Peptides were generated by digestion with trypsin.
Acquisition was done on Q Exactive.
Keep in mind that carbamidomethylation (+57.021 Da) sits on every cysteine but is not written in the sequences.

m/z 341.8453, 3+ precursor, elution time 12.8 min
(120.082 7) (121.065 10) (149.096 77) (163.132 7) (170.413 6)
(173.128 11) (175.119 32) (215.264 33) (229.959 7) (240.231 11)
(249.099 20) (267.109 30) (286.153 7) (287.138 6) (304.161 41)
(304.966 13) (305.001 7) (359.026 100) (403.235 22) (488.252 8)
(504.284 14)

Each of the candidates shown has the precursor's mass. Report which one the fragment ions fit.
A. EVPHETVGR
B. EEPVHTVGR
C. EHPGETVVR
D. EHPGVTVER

Result: D, EHPGVTVER.

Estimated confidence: 99%
Peak labels:
* 175.119 = y1
* 304.161 = y2
* 403.235 = y3
* 504.284 = y4
* 267.109 = b2
* 286.153 = y2-H2O
* 287.138 = y2-NH3
* 249.099 = b2-H2O